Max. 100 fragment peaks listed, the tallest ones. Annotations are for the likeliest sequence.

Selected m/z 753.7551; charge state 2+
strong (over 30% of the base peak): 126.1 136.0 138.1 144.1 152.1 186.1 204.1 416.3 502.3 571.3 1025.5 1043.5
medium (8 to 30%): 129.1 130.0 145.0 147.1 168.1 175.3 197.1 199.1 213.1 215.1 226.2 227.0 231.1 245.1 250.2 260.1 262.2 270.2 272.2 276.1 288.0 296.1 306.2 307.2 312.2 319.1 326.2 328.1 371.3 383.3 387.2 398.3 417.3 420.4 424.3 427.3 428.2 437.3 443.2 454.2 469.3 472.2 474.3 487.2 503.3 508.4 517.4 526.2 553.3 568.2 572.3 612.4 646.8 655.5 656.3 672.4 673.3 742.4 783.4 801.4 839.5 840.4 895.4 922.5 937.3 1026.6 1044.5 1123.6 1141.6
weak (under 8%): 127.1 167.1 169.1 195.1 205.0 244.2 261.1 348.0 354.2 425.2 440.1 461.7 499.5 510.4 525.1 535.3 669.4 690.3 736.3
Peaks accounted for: y1 +K at 147.1, y2 +D at 262.2, y3 +G at 319.1, y4 +P at 416.3, y5 +A at 487.2, y7 +S(+79.97)E at 783.4, y9 +PG at 937.3, b3 +SGD at 260.1, y1-H2O at 129.1, y2-H2O at 244.2, y2-NH3 at 245.1, y8-H3PO4 at 742.4, y9-H3PO4 at 839.5, b5-H3PO4 at 472.2, y9++ or y5-H2O at 469.3, y4 isotope at 417.3
Likeliest peptide: SGDET(+79.97)PGS(+79.97)EAPGDK
Probability: 0.90
Next best: S(+79.97)GDETPGS(+79.97)EAPGDK [0.05]
Mods: phosphorylation on T5 and phosphorylation on S8 | Matched intensity: 17% | Protein's organism: Mus musculus | Residues the ladder does not order: S1-D3, E4-T5, P6-G7, S8-E9

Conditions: The sample was obtained from Mus musculus. Acquisition instrument: Orbitrap Fusion Lumos. Fragment m/z values are accurate only to about 0.5.